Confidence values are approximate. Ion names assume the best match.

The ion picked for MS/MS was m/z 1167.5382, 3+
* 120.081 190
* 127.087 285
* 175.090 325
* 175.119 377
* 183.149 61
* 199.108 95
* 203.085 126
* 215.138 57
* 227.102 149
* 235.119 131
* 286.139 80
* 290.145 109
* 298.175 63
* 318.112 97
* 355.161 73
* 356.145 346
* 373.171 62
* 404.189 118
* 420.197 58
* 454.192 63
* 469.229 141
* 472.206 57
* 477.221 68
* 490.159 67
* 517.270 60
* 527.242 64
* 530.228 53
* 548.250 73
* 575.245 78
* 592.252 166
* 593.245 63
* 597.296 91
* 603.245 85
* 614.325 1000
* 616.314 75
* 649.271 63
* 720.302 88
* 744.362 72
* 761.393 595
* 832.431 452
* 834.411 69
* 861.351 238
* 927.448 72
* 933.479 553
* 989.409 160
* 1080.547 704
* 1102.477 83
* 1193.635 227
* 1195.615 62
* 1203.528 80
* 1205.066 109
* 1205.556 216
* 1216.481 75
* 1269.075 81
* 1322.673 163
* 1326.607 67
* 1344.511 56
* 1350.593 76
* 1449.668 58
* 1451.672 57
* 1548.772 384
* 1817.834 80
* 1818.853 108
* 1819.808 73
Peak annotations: 120.08 (immonium F) | 175.09 (a2+) | 175.12 (y1+) | 199.11 (int PE-CO) | 203.09 (b2+) | 215.14 (int TL) | 227.10 (int PE) | 235.12 (int PH) | 286.14 (int N[Deamidated]GL) | 290.15 (y2+) | 318.11 (b3+) | 356.15 (int PEE) | 404.19 (y3+) | 420.20 (int APHN) | 469.23 (int PEEI) | 477.22 (int PHNAG) | 490.16 (b5+) | 517.27 (y4+) | 575.25 (a6+) | 597.30 (y5-NH3+) | 603.25 (b6+) | 614.33 (y5+) | 744.36 (y6-NH3+) | 761.39 (y6+) | 832.43 (y7+) | 933.48 (y8+) | 1080.55 (y9+) | 1193.64 (y10+) | 1205.07 (y22++) | 1269.08 (y24++) | 1322.67 (y11+) | 1326.61 (b13+) | 1548.77 (y13+) | 1819.81 (b19-H2O+)
Peptide call: AMDN[Deamidated]GLFTLGAPHNAGDGPDPEEIFTAFPINDR
Est. probability: 0.98
PTMs: deamidation on N4
Monoisotopic mass: 3499.5990 Da
Error: -1.8 ppm
Cleavages seen: 19 of 32
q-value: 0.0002
Residues whose order the peaks leave open: A1-M2, N4-G5, F7-L9, G10-A11, P12-H13, N14-D20, P21-E22

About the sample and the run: This one is from Drosophila melanogaster. enzyme=trypsin. Acquisition: HCD on Q Exactive.